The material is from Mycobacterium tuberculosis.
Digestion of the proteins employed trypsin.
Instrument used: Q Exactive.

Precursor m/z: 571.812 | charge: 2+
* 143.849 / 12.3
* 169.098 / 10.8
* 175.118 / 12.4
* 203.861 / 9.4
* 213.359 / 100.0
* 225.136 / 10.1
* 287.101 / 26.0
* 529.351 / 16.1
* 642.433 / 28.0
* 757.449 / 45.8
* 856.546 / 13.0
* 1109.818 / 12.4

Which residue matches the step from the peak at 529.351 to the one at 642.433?
The peaks are 113.082 apart, matching leucine or isoleucine (L/I) with residue mass 113.084.

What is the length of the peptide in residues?
The peptide has 11 residues.

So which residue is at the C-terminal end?
R = arginine.

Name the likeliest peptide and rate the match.
#1 DGNVDLAALVR, 99%

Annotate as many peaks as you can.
{"175.12": "y1", "529.35": "y5", "642.43": "y6", "757.45": "y7", "287.10": "b3"}

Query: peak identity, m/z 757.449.
What appears at m/z 757.449 is y7, namely the last 7 residues (DLAALVR), charge 1+.

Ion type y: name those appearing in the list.
y1, y5, y6 and y7.

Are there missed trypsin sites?
No missed cleavages.

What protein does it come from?
Polyketide synthase Pks13 (pks13, I6X8D2), residues 1101 to 1111.